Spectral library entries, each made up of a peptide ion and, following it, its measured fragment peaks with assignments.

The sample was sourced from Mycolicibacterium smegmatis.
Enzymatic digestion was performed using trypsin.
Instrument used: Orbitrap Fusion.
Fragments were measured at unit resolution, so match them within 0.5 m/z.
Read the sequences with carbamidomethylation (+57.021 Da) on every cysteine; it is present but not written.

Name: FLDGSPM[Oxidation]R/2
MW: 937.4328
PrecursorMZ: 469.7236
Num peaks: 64
120.21 25
121.08 6
129.13 9
130.13 6
136.15 15
147.15 5
169.14 13
171.17 56
172.13 7
175.15 26 y1
181.12 5
183.03 10
197.15 8
199.15 14
200.22 5
217.25 10
223.17 10
229.19 5
232.27 8
233.15 75 a2
234.26 6
235.20 5
244.19 5
270.24 13
301.18 10
303.27 7
304.17 12 y2-H2O
310.22 7
316.64 7
329.12 7
338.36 10
343.13 7
360.39 7
398.29 28
399.27 14
402.11 9
411.16 5
419.26 11 y3
452.27 7
480.22 9
482.20 5
499.32 37
500.24 8
511.38 9
563.28 23 y5
564.27 6 y5 isotope
565.38 8
587.18 7
596.36 9
614.27 100
615.45 21
626.27 11
627.31 8
639.29 8
678.39 42 y6
679.53 9 y6 isotope
685.45 6
695.38 5
727.41 11
728.42 7
738.29 5
739.41 11
791.42 9 y7
897.53 5
Confidence: 99%

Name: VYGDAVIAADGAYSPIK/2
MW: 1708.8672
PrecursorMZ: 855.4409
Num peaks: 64
129.12 13 y1-H2O
136.15 25 imm Y
159.07 16
175.18 50
183.17 9
185.18 100
186.15 15
187.15 13
203.23 10
213.19 42
235.12 28 a2
242.13 21 y2-H2O
244.08 15
263.10 10 b2
272.10 12
284.14 14
313.18 14
315.17 11
336.13 20
357.22 22 y3
359.24 24
361.18 22
377.15 12
385.24 17
407.21 15 a4
428.27 10
432.23 41
433.28 13
444.27 19 y4
448.29 32
478.28 19 a5
488.13 15 b5-H2O
499.28 10
506.23 18 b5
531.32 21
532.24 10
547.31 29
563.44 11
668.95 9
670.47 11
715.47 20
716.42 15
733.42 34
734.42 21
735.36 22 y7
804.44 19
898.44 51
899.52 10
918.50 13
919.42 17
921.46 14 y9
992.53 23 y10
1058.58 14
1059.58 12
1105.67 41 y11
1106.63 11 y11 isotope
1110.58 32
1111.61 9
1122.59 14
1173.55 9
1204.69 12 y12
1211.59 13
1230.68 11
1326.72 14
Confidence: 99%

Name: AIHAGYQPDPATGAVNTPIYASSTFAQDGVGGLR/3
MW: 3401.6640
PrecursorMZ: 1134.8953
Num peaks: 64
136.11 33 imm Y
175.05 35 y1
183.21 70
199.10 29
211.19 55
213.09 22
214.07 24
216.17 33
230.17 21
315.15 22
322.21 60 b3
374.18 34
398.21 34
402.29 56 y4
403.10 28
445.24 28
450.28 20 b5
557.35 29
558.34 100 y6
559.26 60
612.31 20
613.36 41 b6
631.52 65
640.97 30
673.44 39 y7
674.39 20 y7 isotope
675.57 23
676.73 40
684.21 23
702.38 23
727.42 21
741.41 95 b7
742.38 45 b7 isotope
771.95 29
782.30 20 b16²⁺
801.52 40 y8
802.37 25 y8 isotope
824.51 26
833.51 33
870.22 19 y17²⁺
872.51 70 y9
873.46 64
874.50 21
953.44 46 b9
954.45 28 b9 isotope
955.42 23
1019.58 46 y10
1020.57 38 y10 isotope
1027.57 22
1056.54 20
1103.71 24
1120.61 30 y11
1121.53 44 b11
1122.62 27 b11 isotope
1123.45 21
1207.62 34 y12
1208.58 22 y12 isotope
1294.65 36 y13
1295.69 50
1296.68 19
1351.68 26
1365.61 35 y14 or b27²⁺
1366.74 29
1367.62 20
Confidence: 99%